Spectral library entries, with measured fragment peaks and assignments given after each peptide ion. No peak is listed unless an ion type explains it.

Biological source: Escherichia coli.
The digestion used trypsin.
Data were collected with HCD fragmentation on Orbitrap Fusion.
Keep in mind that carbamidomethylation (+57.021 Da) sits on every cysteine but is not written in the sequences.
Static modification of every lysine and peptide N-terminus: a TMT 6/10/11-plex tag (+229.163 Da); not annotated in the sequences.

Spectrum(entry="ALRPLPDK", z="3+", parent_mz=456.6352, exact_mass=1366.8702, moz=[112.087, 273.219, 277.190, 285.703, 294.684, 301.213, 325.716, 334.229, 376.282, 386.303, 390.771, 414.297, 469.290, 474.283, 477.803, 491.309, 496.811, 534.345, 553.372, 570.399, 588.361, 650.425, 701.445, 763.508, 798.498, 992.613], height=[3, 6, 3, 26, 21, 24, 27, 3, 67, 4, 9, 26, 4, 2, 3, 24, 45, 6, 90, 4, 100, 4, 6, 13, 21, 2], assignment=["imm. R-NH3", "a1", "b3-NH3++", "b3++", "y3++", "b1", "b4-NH3++", "b4++", "y1", "a2", "b5++", "b2", "y6-NH3++", "y2-NH3", "y6++", "y2", "b7++", "y7++", "b3-NH3", "b3", "y3", "b4-NH3", "y4", "b5-NH3", "y5", "b7"])
Estimated confidence: very high, 99%

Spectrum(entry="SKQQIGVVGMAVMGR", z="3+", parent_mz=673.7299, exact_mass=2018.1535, moz=[175.119, 346.154, 401.768, 465.797, 522.340, 550.850, 551.352, 600.386, 649.920, 650.421, 668.056, 678.427, 721.347, 820.416, 976.505, 977.507], height=[32, 18, 27, 100, 51, 67, 88, 44, 28, 30, 41, 62, 34, 31, 60, 63], assignment=["y1", "y3-NH3", "b3++", "b4++", "b5++", "b6++", "b6++ isotope", "b7++", "b8++", "b8++ isotope", "prec-NH3+++", "b9++", "y7", "y8", "y10", "y10 isotope"])
Estimated confidence: very high, 99%

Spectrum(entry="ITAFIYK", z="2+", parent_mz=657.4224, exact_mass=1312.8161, moz=[120.080, 136.075, 315.266, 343.260, 376.282, 444.308, 487.350, 515.346, 539.346, 634.419, 648.919, 652.429, 662.414, 775.498, 799.497, 870.537, 938.560, 971.584], height=[15, 10, 55, 69, 100, 23, 8, 30, 45, 6, 9, 14, 37, 17, 15, 10, 5, 14], assignment=["imm. F", "imm. Y", "a1", "b1", "y1", "b2", "a3", "b3", "y2", "y3-H2O", "prec-NH3++", "y3", "b4", "b5", "y4", "y5", "b6", "y6"])
Estimated confidence: very high, 99%

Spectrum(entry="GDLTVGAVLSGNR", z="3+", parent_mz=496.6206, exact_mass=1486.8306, moz=[143.118, 157.097, 158.092, 171.113, 172.071, 173.128, 175.119, 183.112, 185.164, 197.128, 201.123, 213.159, 215.139, 228.134, 259.103, 272.135, 287.197, 289.162, 329.156, 346.183, 402.224, 415.204, 416.188, 433.215, 487.313, 515.308, 528.288, 529.272, 546.299, 598.345, 616.355, 627.356, 645.367, 687.429, 697.412, 715.424, 716.405, 755.415, 756.399, 772.445, 773.427, 815.487, 843.481, 872.493, 942.549], height=[5, 5, 6, 3, 2, 4, 27, 5, 7, 3, 4, 2, 6, 12, 2, 8, 2, 2, 7, 28, 44, 3, 11, 94, 6, 37, 6, 6, 100, 61, 97, 3, 28, 7, 4, 16, 8, 2, 3, 75, 44, 15, 67, 6, 11], assignment=["int AV-CO", "int VG", "y1-NH3", "int AV", "int GN", "int TV-CO", "y1", "int TV-H2O", "int VL-CO", "int LT-H2O", "int TV", "int VL", "int LT", "int VGA", "int SGN", "y2-NH3", "b1", "y2", "y3-NH3", "y3", "b2", "y4-H2O", "y4-NH3", "y4", "a3", "b3", "y5-H2O", "y5-NH3", "y5", "b4-H2O", "b4", "y6-H2O", "y6", "a5", "b5-H2O", "b5", "y7", "y8-H2O", "y8-NH3", "b6", "y8", "a7", "b7", "y9", "b8"])
Estimated confidence: very high, 99%